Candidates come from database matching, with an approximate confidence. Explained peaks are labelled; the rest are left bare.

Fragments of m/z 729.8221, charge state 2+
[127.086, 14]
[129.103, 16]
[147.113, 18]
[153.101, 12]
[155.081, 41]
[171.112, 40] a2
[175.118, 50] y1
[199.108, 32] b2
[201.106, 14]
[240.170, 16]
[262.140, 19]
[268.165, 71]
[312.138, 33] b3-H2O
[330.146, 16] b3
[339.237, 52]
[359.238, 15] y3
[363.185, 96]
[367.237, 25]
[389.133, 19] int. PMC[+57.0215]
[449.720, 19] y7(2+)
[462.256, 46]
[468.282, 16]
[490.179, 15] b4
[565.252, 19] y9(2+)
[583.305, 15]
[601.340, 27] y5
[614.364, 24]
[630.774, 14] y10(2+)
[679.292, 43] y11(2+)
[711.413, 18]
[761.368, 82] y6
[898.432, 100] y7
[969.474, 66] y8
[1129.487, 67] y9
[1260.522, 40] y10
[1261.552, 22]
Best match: TPMC[+57.0215]AHC[+57.0215]NQAIR 99%
Modified residues: carbamidomethylation on C4 and carbamidomethylation on C7; Formula: C57H95N21O18S3; Mass error: -2.0 ppm; Intensity explained: 57%; Backbone bonds with an ion: 9 of 11; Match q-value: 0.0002; Residues whose order the peaks leave open: N8-Q9, A10-I11

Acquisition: organism=Rattus norvegicus. Sample details: material: neonatal cardiomyocyte and sympathetic neuron co-culture cells; treatment: co-culture with sympathetic stellate neurons. Protease used: trypsin. Mass spectrometer used: Q Exactive.